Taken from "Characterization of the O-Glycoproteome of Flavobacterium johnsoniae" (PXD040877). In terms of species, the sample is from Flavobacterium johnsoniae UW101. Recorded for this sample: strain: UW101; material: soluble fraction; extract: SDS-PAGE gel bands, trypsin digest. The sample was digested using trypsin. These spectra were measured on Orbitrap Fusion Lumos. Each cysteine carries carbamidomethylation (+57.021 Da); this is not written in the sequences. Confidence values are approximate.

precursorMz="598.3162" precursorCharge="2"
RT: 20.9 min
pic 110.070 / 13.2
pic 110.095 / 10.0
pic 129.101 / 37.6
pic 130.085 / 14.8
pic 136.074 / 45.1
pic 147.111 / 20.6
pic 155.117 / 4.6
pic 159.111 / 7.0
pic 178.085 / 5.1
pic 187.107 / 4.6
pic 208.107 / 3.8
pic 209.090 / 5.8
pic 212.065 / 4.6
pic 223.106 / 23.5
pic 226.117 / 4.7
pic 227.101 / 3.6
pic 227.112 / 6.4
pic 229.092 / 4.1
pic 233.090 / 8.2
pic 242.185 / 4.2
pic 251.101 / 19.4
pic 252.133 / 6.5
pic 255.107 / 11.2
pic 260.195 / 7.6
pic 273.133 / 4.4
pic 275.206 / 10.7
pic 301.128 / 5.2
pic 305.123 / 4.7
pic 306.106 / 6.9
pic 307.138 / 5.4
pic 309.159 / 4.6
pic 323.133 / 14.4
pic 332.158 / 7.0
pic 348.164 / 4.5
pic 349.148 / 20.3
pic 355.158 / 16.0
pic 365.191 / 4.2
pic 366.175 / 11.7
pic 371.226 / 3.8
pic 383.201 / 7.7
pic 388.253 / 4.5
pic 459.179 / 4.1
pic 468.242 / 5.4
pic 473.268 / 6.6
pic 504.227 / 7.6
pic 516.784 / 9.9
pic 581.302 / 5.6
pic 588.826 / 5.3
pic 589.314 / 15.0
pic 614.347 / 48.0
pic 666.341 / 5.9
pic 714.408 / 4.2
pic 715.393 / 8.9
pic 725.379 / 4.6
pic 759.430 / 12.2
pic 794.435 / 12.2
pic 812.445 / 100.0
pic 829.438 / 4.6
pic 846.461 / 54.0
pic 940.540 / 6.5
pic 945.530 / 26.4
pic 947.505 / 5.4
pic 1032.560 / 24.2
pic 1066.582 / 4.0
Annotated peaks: y1 +K (147.111); y2 +K (275.206); y6 (759.430); y7 +S (846.461); y8 +V (945.530); y8^2 (473.268); y9 +S (1032.560); y9^2 (516.784); b2 +YS (251.101); y1-H2O (129.101); y1-NH3 (130.085); y7-NH3 (829.438); b2-H2O (233.090); b3-H2O (332.158); a2 (223.106); precursor-H2O^2 (589.314); internal SNEQ (459.179); immonium Y (136.074)
Leading candidate: YSVSNEQLKK, confident, 99%
Formula: C52H86N14O18 | Calculated monoisotopic mass: 1194.6245 Da | Error: -5.5 ppm | Backbone bonds with an ion: 6 of 9 | From protein: RNA polymerase, sigma 54 subunit, RpoN (Fjoh_0584, A5FME7) | Position in protein: 238-247 | Stretches of unproven order: N5-L8